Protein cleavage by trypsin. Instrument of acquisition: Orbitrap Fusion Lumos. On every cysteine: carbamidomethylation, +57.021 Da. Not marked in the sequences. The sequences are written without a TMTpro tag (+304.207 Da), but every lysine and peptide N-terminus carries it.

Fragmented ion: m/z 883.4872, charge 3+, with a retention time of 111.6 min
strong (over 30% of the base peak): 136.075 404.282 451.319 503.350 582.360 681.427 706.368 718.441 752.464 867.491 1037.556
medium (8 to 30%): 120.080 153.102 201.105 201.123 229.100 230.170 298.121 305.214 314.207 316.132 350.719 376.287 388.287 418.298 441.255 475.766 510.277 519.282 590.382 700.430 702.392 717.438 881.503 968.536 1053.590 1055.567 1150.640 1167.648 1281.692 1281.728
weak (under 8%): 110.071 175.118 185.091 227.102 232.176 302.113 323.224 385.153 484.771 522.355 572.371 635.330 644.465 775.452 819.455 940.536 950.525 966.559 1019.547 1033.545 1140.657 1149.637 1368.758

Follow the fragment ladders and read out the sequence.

Precursor neutral mass is 2647.440 Da (m/z 883.4872, charge state 3+).

Start at 19.018 (water plus a proton) and follow the y series from the C-terminus:
y1 451.319: +432.301 = K(+304.21)
y2 582.360: +131.041 = M
y3 681.427: +99.067 = V
y4 752.464: +71.037 = A
Remainder from the last y ion to MH+: 1895.98 = an unread stretch

Reading from the N-terminal end, the b series starts at a proton (1.007):
b1 404.282: +403.275 = V with the terminal +304.21
b2 503.350: +99.068 = V
b3 590.382: +87.032 = S
b4 718.441: +128.059 = Q
b5 881.503: +163.062 = Y
b6 968.536: +87.033 = S
b7 1055.567: +87.031 = S
b9 1281.728: +226.161 = possibly L/I + L/I
b10 1368.758: +87.030 = S

Across the two ladders, b 1368.758 to the complement of y 752.464: 528.23 = an unread stretch

Together the steps give VVSQYSS[226.161 Da]S[528.23 Da]AVMK, with each open stretch written as its mass.

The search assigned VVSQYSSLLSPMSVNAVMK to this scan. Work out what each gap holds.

226.161 = LL (calculated 226.168)
528.23 = PMSVN (calculated 528.237)
The peptide's calculated mass is 2647.457 Da.

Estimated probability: 90%
Fragment assignments: imm Y at 136.08, int. SP at 185.09, int. PM-CO at 201.11, int. SL at 201.12, int. PM at 229.10, int. SPM-H2O at 298.12, whole tag at 305.21, int. SLL at 314.21, int. SPM at 316.13, a(1)+ at 376.29, b(1)+ at 404.28, y(1)+ at 451.32, b(2)+ at 503.35, b(3)-H2O+ at 572.37, y(2)+ at 582.36, b(3)+ at 590.38, y(3)+ at 681.43, b(4)-H2O+ at 700.43, b(4)+ at 718.44, y(4)+ at 752.46, b(5)+ at 881.50, a(6)+ at 940.54, b(6)-H2O+ at 950.53, b(6)+ at 968.54, b(7)-H2O+ at 1037.56, b(7)+ at 1055.57, b(8)-H2O+ at 1150.64, b(9)+ at 1281.73, b(10)+ at 1368.76